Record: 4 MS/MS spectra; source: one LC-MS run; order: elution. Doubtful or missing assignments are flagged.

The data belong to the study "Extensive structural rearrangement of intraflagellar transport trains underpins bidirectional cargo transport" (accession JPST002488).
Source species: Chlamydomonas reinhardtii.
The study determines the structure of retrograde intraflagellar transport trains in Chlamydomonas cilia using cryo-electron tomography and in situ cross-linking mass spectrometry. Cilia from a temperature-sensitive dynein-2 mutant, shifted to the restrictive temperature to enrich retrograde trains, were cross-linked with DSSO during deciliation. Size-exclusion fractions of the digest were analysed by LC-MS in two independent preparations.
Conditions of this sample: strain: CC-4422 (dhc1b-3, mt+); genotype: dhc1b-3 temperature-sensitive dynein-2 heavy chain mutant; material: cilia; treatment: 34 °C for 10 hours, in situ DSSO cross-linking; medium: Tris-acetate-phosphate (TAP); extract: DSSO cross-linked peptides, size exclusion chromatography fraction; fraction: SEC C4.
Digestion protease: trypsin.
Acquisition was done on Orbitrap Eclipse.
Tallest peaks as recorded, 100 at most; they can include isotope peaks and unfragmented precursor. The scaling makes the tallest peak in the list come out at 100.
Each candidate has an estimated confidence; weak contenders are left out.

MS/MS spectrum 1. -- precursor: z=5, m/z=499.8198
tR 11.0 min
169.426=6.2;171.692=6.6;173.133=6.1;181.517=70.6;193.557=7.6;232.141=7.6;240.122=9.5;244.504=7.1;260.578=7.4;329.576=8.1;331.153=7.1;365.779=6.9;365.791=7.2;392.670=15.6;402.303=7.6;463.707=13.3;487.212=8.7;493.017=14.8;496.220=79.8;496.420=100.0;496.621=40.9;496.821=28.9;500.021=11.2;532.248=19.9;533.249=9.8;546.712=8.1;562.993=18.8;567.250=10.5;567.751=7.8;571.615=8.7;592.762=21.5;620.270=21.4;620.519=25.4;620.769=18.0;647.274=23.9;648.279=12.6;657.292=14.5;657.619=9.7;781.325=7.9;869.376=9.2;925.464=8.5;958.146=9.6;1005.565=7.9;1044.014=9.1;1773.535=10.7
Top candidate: QTGTHGGTEKEEGQEAAHDGGGEGR
Est. probability: 0.90
Error: -3.2 ppm
Matched intensity: 47%
Labelled peaks: 232.141 (y2) | 392.670 (y8^2) | 463.707 (y10^2) | 496.220 (prec-H2O^5) | 496.420 (prec-NH3^5) | 496.621 (prec-NH3^5 iso1) | 496.821 (prec-NH3^5 iso2) | 532.248 (y6) | 533.249 (y6 iso1) | 647.274 (y7) | 648.279 (y7 iso1) | 869.376 (b9)

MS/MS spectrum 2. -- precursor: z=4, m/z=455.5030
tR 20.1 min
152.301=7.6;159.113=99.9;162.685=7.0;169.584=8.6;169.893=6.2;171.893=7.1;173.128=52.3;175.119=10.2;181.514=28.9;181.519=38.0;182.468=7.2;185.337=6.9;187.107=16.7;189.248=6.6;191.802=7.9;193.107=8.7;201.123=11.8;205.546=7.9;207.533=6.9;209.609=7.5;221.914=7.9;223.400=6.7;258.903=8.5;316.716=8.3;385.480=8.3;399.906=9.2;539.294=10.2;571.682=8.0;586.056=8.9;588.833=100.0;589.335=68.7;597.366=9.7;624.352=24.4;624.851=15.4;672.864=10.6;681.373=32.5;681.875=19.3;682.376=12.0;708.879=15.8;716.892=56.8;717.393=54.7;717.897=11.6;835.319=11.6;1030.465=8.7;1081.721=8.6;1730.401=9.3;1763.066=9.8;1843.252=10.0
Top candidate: SVSLANAPSRQPSIVHR
Est. probability: 0.90
Error: -1.7 ppm
Matched intensity: 65%
Labelled peaks: 159.113 (a2) | 173.128 (int SL-CO) | 175.119 (y1) | 187.107 (b2) | 201.123 (int SL) | 588.833 (y10^2) | 589.335 (y10^2 iso1) | 624.352 (y11^2) | 624.851 (y11^2 iso1) | 672.864 (y12-NH3^2) | 681.373 (y12^2) | 681.875 (y12^2 iso1) | 682.376 (y12^2 iso2) | 716.892 (y13^2) | 717.393 (y13^2 iso1) | 717.897 (y13^2 iso2)

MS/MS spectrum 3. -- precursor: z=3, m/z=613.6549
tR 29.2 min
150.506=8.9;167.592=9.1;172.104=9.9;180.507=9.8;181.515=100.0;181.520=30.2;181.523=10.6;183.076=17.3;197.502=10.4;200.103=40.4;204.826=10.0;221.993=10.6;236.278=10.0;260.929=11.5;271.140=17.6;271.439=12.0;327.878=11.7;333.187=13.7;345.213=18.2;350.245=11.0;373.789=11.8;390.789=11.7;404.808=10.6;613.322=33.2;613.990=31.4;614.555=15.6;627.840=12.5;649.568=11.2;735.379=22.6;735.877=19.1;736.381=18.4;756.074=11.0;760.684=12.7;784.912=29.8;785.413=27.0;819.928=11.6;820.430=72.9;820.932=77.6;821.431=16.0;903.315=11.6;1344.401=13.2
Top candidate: AQAVSEASSSTSFKLPTK
Est. probability: 0.60
Labelled peaks: 183.076 (b2-NH3) | 200.103 (b2) | 271.140 (b3) | 345.213 (y3) | 735.379 (y14^2) | 735.877 (y14^2 iso1) | 736.381 (y14^2 iso2) | 784.912 (y15^2) | 785.413 (y15^2 iso1) | 820.430 (y16^2) | 820.932 (y16^2 iso1) | 821.431 (y16^2 iso2)

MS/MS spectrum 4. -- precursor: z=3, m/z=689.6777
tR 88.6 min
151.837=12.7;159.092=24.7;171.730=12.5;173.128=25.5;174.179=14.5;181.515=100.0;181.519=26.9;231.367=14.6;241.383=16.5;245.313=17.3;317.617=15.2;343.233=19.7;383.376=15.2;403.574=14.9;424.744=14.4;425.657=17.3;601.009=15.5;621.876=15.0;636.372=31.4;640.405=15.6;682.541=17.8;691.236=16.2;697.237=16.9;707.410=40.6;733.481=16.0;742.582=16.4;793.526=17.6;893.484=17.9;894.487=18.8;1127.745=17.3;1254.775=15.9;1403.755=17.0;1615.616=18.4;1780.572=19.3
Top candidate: SLGLLDTAENC(+57.02)WATFIQK
Est. probability: 0.60
Labelled peaks: 159.092 (immonium W) | 173.128 (a2) | 636.372 (y5) | 707.410 (y6) | 893.484 (y7) | 894.487 (y7 iso1)